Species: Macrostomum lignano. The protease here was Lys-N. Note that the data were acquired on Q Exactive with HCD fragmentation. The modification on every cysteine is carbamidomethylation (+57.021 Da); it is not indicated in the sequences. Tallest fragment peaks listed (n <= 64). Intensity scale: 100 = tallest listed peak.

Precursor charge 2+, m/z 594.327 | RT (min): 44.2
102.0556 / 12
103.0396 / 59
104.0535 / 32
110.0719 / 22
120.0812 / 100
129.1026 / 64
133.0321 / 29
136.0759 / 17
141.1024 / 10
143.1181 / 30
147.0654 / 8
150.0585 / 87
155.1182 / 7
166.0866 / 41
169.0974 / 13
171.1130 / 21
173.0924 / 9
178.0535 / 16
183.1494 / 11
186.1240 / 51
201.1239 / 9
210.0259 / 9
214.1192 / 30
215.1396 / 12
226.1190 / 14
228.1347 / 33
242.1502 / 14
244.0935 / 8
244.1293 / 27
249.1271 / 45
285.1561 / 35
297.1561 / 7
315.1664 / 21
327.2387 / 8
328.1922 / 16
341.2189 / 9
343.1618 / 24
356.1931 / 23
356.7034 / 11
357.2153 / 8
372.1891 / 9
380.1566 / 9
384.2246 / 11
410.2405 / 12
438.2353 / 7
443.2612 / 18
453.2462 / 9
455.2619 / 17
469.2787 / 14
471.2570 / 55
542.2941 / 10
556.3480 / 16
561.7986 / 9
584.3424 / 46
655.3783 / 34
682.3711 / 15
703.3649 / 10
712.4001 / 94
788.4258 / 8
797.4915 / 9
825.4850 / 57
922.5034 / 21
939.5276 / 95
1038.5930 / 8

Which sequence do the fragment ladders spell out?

The neutral mass of the precursor (m/z 594.327, 2+) is 1186.639 Da.

b series, reading in from the N-terminus, initial value a proton (1.007):
b2 244.1293: +243.1220 = possibly D + K, or R + S (order not shown)
b3 315.1664: +71.0371 = A
b4 372.1891: +57.0227 = G
b5 471.2570: +99.0679 = V
b6 584.3424: +113.0854 = L/I
b7 655.3783: +71.0359 = A
b8 712.4001: +57.0218 = G
b9 825.4850: +113.0849 = L/I
b10 939.5276: +114.0426 = N
b11 1038.5930: +99.0654 = V
From the final b ion to the whole peptide (MH+ minus water): 131.04 = M

Putting the steps together: [gap 243.1220]AGVLAGLNVM. This is not a full sequence. I and L are not distinguished.

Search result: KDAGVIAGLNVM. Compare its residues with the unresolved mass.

The gap of 243.1220 is KD, calculated 243.122.
Whole peptide: calculated 1186.638 Da, measured 1186.639.

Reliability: firm, 99%
Peak assignments: imm M 104.0535, GL-CO internal 143.1181, y(1) 150.0585, GL internal 171.1130, NV-CO internal 186.1240, NV internal 214.1192, b(2)-H2O 226.1190, LN internal 228.1347, IAG internal 242.1502, DAG internal 244.0935, b(2) 244.1293, y(2) 249.1271, GLN internal 285.1561, b(3)-H2O 297.1561, b(3) 315.1664, b(7)++ 328.1922, AGVI internal 341.2189, DAGV internal 343.1618, AGLN internal 356.1931, b(8)++ 356.7034, b(4) 372.1891, GLNV internal 384.2246, a(5) 443.2612, b(5)-H2O 453.2462, b(5) 471.2570, a(6) 556.3480, b(6) 584.3424, b(7) 655.3783, b(8) 712.4001, a(9) 797.4915, b(9) 825.4850, b(10)-NH3 922.5034, b(10) 939.5276, b(11) 1038.5930